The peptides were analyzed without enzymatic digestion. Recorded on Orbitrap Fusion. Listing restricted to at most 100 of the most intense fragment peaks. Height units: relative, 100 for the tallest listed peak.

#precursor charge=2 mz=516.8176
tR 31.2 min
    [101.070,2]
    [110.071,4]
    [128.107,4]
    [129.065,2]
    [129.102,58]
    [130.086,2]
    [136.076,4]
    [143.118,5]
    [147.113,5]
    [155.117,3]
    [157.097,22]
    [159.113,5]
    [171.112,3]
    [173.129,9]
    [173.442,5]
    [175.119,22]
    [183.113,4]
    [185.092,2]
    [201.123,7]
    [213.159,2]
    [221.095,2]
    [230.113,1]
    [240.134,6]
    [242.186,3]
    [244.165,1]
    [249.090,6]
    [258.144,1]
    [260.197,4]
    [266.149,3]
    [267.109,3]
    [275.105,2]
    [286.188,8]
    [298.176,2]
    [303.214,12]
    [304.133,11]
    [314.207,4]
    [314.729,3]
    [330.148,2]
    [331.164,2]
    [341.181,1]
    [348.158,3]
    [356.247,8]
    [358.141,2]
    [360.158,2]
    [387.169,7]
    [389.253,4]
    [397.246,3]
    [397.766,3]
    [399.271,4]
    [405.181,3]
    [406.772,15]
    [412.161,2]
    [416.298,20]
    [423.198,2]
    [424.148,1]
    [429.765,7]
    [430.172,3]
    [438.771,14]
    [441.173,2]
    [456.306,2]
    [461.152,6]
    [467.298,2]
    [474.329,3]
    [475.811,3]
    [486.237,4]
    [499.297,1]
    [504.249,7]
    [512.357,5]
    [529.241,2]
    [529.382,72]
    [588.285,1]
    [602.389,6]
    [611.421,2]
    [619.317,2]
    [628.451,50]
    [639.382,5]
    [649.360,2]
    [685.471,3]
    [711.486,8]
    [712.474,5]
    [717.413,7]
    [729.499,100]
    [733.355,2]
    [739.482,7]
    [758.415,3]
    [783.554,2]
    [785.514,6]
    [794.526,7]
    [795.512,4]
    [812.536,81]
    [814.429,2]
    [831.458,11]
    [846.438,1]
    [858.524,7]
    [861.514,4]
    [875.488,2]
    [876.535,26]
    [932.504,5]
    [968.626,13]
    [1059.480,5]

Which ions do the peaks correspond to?
y1+ +R 175.119, y2+ +K 303.214, y3+ +I 416.298, y4+ +L 529.382, y5+ +V 628.451, y5++ 314.729, y6+ +T 729.499, y7+ +M(+15.99) 876.535, y7++ 438.771, b2+ +GV 157.097, b3+ +M(+15.99) 304.133, b4+ +T 405.181, b5+ +V 504.249, y2-NH3+ 286.188, y3-NH3+ 399.271, y4-NH3+ 512.357, y5-NH3+ 611.421, y6-H2O+ 711.486, y6-NH3+ 712.474, y6-H2O++ 356.247, y7-CH4SO+ 812.536, y7-CH4SO++ 406.772, b3-CH4SO+ 240.134, b4-CH4SO+ 341.181, b4-H2O+ 387.169, b5-H2O+ 486.237, a2+ 129.102, internal-TV-CO 173.129, internal-TV-H2O 183.113, internal-TV 201.123, internal-VL 213.159, internal-M(+15.99)T-CO 221.095, internal-IK 242.186, internal-M(+15.99)T 249.090, internal-TVL 314.207, internal-VM(+15.99)T-H2O 330.148, internal-VM(+15.99)T 348.158

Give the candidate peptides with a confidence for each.
GVM(+15.99)TVLIKR
Confidence in the match: 99%